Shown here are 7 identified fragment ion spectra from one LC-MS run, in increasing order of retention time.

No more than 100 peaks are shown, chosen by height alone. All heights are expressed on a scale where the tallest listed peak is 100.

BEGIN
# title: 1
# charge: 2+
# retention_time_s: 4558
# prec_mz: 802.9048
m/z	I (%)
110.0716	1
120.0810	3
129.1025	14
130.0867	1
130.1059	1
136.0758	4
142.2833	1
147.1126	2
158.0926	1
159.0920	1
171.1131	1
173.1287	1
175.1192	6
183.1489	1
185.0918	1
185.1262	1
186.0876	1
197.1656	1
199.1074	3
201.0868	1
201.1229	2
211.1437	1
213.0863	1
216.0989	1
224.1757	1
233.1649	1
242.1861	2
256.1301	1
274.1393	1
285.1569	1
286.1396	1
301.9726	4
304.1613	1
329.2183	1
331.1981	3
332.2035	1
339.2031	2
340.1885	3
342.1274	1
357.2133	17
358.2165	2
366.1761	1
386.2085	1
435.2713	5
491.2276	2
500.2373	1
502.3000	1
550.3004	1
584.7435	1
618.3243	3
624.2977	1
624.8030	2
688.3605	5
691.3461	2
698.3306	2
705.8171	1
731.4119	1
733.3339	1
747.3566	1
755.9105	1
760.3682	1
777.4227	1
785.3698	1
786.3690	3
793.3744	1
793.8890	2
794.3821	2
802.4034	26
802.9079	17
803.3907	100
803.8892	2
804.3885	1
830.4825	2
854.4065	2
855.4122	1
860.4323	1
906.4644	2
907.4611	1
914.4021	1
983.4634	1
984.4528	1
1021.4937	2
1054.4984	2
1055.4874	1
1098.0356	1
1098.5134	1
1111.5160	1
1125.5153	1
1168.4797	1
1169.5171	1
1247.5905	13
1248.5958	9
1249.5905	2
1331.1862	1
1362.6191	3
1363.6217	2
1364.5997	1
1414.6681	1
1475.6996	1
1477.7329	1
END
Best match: KLDPEDENIDFLR at M+1
Match confidence: 99%
Residues the ladder does not order: P4-E5, N8-I9, F11-L12
Interpreted peaks: 120.0810 imm(F); 158.0926 y1-NH3; 175.1192 y1; 185.0918 internal DP-CO; 213.0863 internal DP; 224.1757 b2-H2O; 242.1861 b2; 329.2183 a3; 339.2031 b3-H2O; 340.1885 b3-NH3; 342.1274 internal DPE; 357.2133 b3; 358.2165 b3 13C; 435.2713 y3; 550.3004 y4; 624.2977 y10++; 624.8030 y10++ 13C; 698.3306 b6; 777.4227 y6; 793.8890 precursor-NH3++; 802.4034 precursor++; 802.9079 precursor++ 13C; 906.4644 y7; 907.4611 y7 13C; 1021.4937 y8; 1054.4984 b9; 1169.5171 b10; 1247.5905 y10; 1248.5958 y10 13C; 1249.5905 y10 13C2; 1362.6191 y11; 1363.6217 y11 13C; 1475.6996 y12

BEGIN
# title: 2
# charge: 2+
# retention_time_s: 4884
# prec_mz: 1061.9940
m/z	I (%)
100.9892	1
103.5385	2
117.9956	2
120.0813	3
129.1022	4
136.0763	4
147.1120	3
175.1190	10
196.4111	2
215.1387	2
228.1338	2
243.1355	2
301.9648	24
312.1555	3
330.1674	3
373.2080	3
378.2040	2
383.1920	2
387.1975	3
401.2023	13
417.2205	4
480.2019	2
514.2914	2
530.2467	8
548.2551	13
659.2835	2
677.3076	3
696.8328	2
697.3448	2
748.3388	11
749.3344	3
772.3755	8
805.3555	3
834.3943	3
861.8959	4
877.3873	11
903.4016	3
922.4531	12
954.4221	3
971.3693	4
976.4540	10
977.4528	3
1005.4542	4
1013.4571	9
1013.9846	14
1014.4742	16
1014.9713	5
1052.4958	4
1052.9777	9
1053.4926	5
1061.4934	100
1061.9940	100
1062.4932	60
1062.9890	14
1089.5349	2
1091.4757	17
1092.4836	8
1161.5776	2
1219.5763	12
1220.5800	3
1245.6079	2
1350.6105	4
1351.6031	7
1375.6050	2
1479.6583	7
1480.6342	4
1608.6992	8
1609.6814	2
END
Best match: LTGEIEEMKDVEAEMNQR at M+1
Match confidence: 99%
Residues the ladder does not order: L1-T2, G3-E4, N16-Q17
Interpreted peaks: 175.1190 y1; 215.1387 b2; 243.1355 internal EI; 373.2080 a4; 383.1920 b4-H2O; 401.2023 b4; 417.2205 y3; 514.2914 b5; 530.2467 y4-H2O; 548.2551 y4; 659.2835 y5-H2O; 677.3076 y5; 748.3388 y6; 772.3755 b7; 877.3873 y7; 903.4016 b8; 954.4221 y16++; 976.4540 y8; 977.4528 y8 13C; 1052.4958 precursor-H2O++; 1052.9777 precursor-NH3++; 1061.4934 precursor++; 1061.9940 precursor++ 13C; 1062.4932 precursor++ 13C2; 1062.9890 precursor++ 13C3; 1091.4757 y9; 1092.4836 y9 13C; 1219.5763 y10; 1220.5800 y10 13C; 1245.6079 b11; 1350.6105 y11; 1351.6031 y11 13C; 1479.6583 y12; 1608.6992 y13

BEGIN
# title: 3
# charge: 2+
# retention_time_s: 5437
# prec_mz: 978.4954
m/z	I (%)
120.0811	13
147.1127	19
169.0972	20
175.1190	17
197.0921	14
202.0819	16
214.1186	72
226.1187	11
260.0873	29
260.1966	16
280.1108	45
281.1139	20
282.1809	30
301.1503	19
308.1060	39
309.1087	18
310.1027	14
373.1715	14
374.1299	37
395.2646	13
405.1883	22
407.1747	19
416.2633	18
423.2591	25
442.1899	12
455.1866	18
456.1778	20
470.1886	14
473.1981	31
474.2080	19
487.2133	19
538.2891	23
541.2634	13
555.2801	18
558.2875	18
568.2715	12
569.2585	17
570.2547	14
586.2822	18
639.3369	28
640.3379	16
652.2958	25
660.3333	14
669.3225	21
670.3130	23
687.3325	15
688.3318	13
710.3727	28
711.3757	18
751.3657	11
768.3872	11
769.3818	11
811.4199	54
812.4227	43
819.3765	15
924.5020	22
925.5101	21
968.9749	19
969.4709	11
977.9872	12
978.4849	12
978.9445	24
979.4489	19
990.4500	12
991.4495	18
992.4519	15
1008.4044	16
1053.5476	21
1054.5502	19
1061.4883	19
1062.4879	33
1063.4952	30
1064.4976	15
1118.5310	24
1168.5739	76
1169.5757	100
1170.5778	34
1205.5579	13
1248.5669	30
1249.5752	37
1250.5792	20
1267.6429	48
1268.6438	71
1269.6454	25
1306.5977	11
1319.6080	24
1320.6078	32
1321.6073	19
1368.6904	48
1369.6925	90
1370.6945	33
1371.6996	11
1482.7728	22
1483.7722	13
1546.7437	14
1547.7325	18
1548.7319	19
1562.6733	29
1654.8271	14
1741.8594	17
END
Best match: VNSGDLTVDEITATDYLK at M+2
Match confidence: 99%
Residues the ladder does not order: V1-N2, G4-D5
Interpreted peaks: 147.1127 y1; 197.0921 b2-NH3; 214.1186 b2; 260.0873 internal SGD; 260.1966 y2; 301.1503 b3; 373.1715 internal SGDL; 374.1299 internal NSGD; 423.2591 y3; 455.1866 b5-H2O; 456.1778 b5-NH3; 473.1981 b5; 538.2891 y4; 558.2875 a6; 568.2715 b6-H2O; 569.2585 b6-NH3; 586.2822 b6; 639.3369 y5; 640.3379 y5 13C; 669.3225 b7-H2O; 687.3325 b7; 688.3318 b7 13C; 710.3727 y6; 711.3757 y6 13C; 768.3872 b8-H2O; 811.4199 y7; 812.4227 y7 13C; 924.5020 y8; 925.5101 y8 13C; 968.9749 precursor-NH3++; 969.4709 precursor-NH3++ 13C; 1053.5476 y9; 1054.5502 y9 13C; 1168.5739 y10; 1169.5757 y10 13C; 1170.5778 y10 13C2; 1267.6429 y11; 1268.6438 y11 13C; 1269.6454 y11 13C2; 1368.6904 y12; 1369.6925 y12 13C; 1370.6945 y12 13C2; 1371.6996 y12 13C3

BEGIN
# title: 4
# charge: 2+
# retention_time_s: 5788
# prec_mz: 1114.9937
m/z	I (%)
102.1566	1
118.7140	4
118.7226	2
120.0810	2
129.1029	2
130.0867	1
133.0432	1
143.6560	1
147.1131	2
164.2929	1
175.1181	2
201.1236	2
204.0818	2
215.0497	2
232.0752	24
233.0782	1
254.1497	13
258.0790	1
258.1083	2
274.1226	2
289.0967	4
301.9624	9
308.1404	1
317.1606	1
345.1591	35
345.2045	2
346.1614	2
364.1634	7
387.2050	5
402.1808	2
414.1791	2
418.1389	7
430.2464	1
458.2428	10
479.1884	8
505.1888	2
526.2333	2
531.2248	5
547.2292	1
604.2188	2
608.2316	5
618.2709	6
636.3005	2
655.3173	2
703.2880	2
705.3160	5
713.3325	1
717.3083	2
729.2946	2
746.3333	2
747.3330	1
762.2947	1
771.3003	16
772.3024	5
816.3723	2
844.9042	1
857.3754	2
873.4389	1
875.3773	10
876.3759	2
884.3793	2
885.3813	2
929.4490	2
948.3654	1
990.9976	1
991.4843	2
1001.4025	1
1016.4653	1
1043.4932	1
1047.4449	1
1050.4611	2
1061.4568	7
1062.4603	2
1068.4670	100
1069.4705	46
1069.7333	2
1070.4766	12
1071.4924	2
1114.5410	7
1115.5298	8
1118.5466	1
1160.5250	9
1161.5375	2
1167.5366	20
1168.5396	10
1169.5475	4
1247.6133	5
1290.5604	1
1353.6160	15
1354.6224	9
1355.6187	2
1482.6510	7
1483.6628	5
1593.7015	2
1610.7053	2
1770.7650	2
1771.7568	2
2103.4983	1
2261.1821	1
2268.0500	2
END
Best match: AC[Carbamidomethyl]ILC[Carbamidomethyl]QEWVPSIYEDGC[Carbamidomethyl]K at M+1
Match confidence: 99%
Residues the ladder does not order: A1-C2, P10-S11, G16-C17
Interpreted peaks: 129.1029 y1-H2O; 130.0867 y1-NH3; 133.0432 imm(C(cam)); 147.1131 y1; 201.1236 internal SI; 204.0818 a2; 232.0752 b2; 233.0782 b2 13C; 258.1083 internal QE; 274.1226 internal C[Carbamidomethyl]I; 289.0967 internal C[Carbamidomethyl]Q; 317.1606 a3; 345.1591 b3; 346.1614 b3 13C; 364.1634 y3; 387.2050 internal C[Carbamidomethyl]IL; 402.1808 internal LC[Carbamidomethyl]Q; 418.1389 internal C[Carbamidomethyl]QE; 430.2464 a4; 458.2428 b4; 479.1884 y4; 531.2248 internal LC[Carbamidomethyl]QE; 604.2188 internal C[Carbamidomethyl]QEW; 608.2316 y5; 618.2709 b5; 746.3333 b6; 747.3330 b6 13C; 771.3003 y6; 772.3024 y6 13C; 857.3754 b7-H2O; 875.3773 b7; 876.3759 b7 13C; 884.3793 y7; 885.3813 y7 13C; 1050.4611 y9-H2O; 1061.4568 b8; 1062.4603 b8 13C; 1068.4670 y9; 1069.4705 y9 13C; 1070.4766 y9 13C2; 1160.5250 b9; 1161.5375 b9 13C; 1167.5366 y10; 1168.5396 y10 13C; 1169.5475 y10 13C2; 1353.6160 y11; 1354.6224 y11 13C; 1355.6187 y11 13C2; 1482.6510 y12; 1483.6628 y12 13C; 1593.7015 y13-NH3; 1610.7053 y13; 1770.7650 y14; 1771.7568 y14 13C

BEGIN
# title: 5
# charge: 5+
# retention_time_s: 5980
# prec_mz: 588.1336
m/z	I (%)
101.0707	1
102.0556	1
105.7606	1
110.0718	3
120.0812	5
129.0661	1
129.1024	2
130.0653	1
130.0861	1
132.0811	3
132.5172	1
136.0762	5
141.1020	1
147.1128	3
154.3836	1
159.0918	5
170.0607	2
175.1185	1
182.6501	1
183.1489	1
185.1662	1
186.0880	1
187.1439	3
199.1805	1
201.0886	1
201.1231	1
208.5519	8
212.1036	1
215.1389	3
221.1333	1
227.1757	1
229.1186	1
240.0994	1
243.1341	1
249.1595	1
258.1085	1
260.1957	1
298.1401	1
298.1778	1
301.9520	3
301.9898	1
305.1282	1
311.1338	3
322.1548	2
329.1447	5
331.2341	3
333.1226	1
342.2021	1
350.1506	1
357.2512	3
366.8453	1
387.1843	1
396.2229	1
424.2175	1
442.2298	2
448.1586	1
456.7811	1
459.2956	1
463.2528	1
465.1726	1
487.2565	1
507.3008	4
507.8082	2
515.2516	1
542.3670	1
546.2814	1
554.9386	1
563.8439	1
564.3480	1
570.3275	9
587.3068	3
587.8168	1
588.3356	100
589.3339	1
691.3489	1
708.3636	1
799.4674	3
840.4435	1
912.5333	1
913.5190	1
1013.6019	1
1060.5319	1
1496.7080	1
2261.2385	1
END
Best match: WYDLLIAHKEELGQLITLEQGKPLK at M+1
Match confidence: 90%
Residues the ladder does not order: W1-Y2, I6-L15, E19-Q20, G21-K22
Interpreted peaks: 101.0707 imm(Q); 102.0556 imm(E); 110.0718 imm(H); 129.1024 y1-H2O; 130.0861 y1-NH3; 136.0762 imm(Y); 147.1128 y1; 159.0918 imm(W); 260.1957 y2; 322.1548 a2; 342.2021 internal DLL; 350.1506 b2; 357.2512 y3; 387.1843 internal KEE; 456.7811 y8++; 465.1726 b3; 507.3008 y9++; 542.3670 y5; 563.8439 y10++; 564.3480 y10++ 13C; 691.3489 b5; 799.4674 y7; 912.5333 y8; 1013.6019 y9

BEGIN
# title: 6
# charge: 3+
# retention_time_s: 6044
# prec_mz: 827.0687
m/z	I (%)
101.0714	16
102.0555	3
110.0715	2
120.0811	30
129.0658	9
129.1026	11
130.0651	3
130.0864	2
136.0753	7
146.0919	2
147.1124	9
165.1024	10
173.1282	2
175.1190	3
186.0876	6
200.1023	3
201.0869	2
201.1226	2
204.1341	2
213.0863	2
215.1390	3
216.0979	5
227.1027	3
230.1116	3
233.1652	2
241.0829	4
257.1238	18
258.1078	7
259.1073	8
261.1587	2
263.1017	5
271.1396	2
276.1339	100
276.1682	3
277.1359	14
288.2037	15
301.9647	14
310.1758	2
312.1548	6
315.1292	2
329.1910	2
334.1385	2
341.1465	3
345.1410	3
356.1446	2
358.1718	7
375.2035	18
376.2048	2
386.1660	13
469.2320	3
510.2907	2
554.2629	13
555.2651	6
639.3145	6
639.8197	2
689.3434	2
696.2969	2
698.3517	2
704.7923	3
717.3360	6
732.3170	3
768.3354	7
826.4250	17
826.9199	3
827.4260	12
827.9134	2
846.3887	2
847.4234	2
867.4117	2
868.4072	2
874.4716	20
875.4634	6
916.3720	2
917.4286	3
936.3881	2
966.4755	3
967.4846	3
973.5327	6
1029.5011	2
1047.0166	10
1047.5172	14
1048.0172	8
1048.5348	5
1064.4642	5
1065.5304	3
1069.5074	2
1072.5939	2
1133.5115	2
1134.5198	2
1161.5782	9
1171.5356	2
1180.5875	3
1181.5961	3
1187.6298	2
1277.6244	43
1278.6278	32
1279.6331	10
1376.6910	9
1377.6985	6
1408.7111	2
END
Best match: AGQEPEEIIHQISETVYPM[Oxidation]YK at M+1
Match confidence: 90%
Residues the ladder does not order: A1-G2, P5-I12, S13-Y17, P18-M19
Interpreted peaks: 101.0714 a2; 102.0555 imm(E); 110.0715 imm(H); 129.0658 b2; 129.1026 y1-H2O; 130.0864 y1-NH3; 136.0753 imm(Y); 147.1124 y1; 257.1238 b3; 310.1758 y2; 358.1718 a4; 386.1660 b4; 554.2629 y4; 555.2651 y4 13C; 1047.0166 y17++; 1047.5172 y17++ 13C; 1048.0172 y17++ 13C2; 1133.5115 y9; 1134.5198 y9 13C

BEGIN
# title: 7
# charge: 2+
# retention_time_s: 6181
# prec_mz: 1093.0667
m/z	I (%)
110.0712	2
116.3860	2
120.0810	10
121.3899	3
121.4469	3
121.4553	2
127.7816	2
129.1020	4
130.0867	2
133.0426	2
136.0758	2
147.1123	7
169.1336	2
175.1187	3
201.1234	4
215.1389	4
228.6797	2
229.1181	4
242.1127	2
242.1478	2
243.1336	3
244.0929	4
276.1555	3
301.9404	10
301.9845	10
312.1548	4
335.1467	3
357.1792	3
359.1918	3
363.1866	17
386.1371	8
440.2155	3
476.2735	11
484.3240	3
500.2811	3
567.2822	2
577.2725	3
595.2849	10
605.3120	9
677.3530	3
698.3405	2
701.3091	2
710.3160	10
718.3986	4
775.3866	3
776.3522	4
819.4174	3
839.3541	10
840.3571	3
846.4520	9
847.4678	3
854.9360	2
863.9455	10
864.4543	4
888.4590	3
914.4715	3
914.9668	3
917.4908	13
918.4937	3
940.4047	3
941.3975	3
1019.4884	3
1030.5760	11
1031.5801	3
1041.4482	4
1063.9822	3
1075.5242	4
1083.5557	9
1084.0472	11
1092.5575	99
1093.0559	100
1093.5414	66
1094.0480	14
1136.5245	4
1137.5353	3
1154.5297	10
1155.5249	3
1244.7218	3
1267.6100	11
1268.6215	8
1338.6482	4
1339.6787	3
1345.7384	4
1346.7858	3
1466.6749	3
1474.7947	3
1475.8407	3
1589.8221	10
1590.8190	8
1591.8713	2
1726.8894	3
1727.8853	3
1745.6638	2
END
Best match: GGELTHDETTIIAGALELSEK at M+1
Match confidence: 90%
Residues the ladder does not order: G1-E3
Interpreted peaks: 110.0712 imm(H); 129.1020 y1-H2O; 130.0867 y1-NH3; 147.1123 y1; 201.1234 internal LS; 215.1389 internal LT; 242.1478 internal IAG; 243.1336 internal EL; 244.0929 b3; 276.1555 y2; 357.1792 b4; 363.1866 y3; 440.2155 b5-H2O; 476.2735 y4; 577.2725 b6-H2O; 595.2849 b6; 605.3120 y5; 698.3405 b14++; 710.3160 b7; 718.3986 y6; 839.3541 b8; 840.3571 b8 13C; 846.4520 y8; 854.9360 b17++; 863.9455 y16++; 864.4543 y16++ 13C; 914.4715 y17++; 914.9668 y17++ 13C; 917.4908 y9; 918.4937 y9 13C; 940.4047 b9; 1019.4884 b20++; 1030.5760 y10; 1031.5801 y10 13C; 1041.4482 b10; 1083.5557 precursor-H2O++; 1092.5575 precursor++; 1093.0559 precursor++ 13C; 1136.5245 b11-H2O; 1137.5353 b11-H2O 13C; 1154.5297 b11; 1155.5249 b11 13C; 1244.7218 y12; 1267.6100 b12; 1268.6215 b12 13C; 1338.6482 b13; 1345.7384 y13; 1474.7947 y14; 1589.8221 y15; 1590.8190 y15 13C; 1726.8894 y16; 1727.8853 y16 13C

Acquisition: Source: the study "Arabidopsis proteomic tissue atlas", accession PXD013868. The sample under study is from Arabidopsis thaliana. Atlas of the proteome and phosphoproteome of 30 tissues of Arabidopsis thaliana Col-0, with protein complex profiling by size-exclusion chromatography in leaf, flower and root, and a seed protein chase experiment with cycloheximide or MG132 over 8 to 24 h. Each sample was deeply fractionated offline, so runs are fractions of samples. Sample conditions: strain: Columbia-0; genotype: wild type. Proteins were digested with trypsin. Mass spectrometer Q Exactive HF, fragmentation HCD.